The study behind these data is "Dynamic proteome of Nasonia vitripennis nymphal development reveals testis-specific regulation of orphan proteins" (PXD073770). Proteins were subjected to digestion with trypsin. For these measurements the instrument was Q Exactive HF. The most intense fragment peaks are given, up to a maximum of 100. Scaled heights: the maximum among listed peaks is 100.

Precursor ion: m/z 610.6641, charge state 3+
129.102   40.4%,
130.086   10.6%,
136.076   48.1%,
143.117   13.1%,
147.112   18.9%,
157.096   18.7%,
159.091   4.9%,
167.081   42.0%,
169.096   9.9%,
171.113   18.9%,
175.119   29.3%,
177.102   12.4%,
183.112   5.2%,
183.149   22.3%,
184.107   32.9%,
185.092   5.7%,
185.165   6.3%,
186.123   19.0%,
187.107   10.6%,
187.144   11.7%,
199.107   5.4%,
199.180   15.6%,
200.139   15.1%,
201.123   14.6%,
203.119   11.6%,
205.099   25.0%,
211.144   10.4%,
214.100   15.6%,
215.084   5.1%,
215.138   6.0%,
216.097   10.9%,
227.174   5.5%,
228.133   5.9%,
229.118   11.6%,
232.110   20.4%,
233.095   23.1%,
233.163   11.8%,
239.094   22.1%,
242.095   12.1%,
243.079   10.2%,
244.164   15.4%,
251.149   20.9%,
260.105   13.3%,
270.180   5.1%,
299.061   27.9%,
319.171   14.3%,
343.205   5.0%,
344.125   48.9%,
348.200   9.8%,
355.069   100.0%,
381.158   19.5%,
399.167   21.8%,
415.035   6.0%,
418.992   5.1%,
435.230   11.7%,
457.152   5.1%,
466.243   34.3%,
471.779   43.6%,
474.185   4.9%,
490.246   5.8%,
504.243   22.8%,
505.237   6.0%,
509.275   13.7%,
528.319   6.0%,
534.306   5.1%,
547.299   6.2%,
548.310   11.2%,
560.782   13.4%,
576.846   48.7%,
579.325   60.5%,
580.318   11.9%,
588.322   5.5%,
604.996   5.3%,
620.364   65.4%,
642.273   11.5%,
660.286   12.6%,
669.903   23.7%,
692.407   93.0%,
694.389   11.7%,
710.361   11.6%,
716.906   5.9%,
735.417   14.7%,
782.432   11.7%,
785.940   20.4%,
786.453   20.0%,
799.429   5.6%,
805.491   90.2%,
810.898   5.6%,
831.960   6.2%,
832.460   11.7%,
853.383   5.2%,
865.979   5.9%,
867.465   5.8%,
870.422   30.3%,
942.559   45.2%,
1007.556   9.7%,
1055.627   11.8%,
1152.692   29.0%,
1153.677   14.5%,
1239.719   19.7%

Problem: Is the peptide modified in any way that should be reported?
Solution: No.

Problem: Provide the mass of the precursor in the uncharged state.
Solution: M = (m/z − 1.00728) × 3 = 1828.970 Da.

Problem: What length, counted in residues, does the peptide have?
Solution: Length: 16 residues.

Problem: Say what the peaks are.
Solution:
- 175.119: y1+
- 319.171: y3+
- 466.243: y4+
- 579.325: y5+
- 692.407: y6+
- 805.491: y7+
- 942.559: y8+
- 471.779: y8++
- 1055.627: y9+
- 528.319: y9++
- 1152.692: y10+
- 576.846: y10++
- 1239.719: y11+
- 620.364: y11++
- 669.903: y12++
- 735.417: y13++
- 785.940: y14++
- 260.105: b2+
- 242.095: b2-H2O+
- 243.079: b2-NH3+
- 344.125: b3-NH3+
- 474.185: b4-H2O+
- 660.286: b6-H2O+
- 870.422: b8-H2O+
- 504.243: b9-H2O++
- 560.782: b10-H2O++
- 232.110: a2+
- 604.996: prec-NH3+++
- 157.096: internal SP-CO
- 167.081: internal SP-H2O
- 169.096: internal VS-H2O
- 177.102: internal FG-CO
- 183.149: internal PL-CO
- 185.092: internal SP
- 187.107: internal VS
- 199.180: internal LL-CO
- 205.099: internal FG
- 211.144: internal PL
- 215.084: internal MT-H2O
- 227.174: internal LL
- 233.095: internal MT
- 251.149: internal LH
- 348.200: internal PLH

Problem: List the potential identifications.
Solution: QMTMVSPLHLLLFGSR
Estimated confidence: 99%

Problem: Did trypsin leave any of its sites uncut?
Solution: Zero.

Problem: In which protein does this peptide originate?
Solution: RNA helicase (A0A7M7GA21), residues 1065 to 1080; the same sequence is also encoded elsewhere (other genes: 1).

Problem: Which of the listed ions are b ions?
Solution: b2.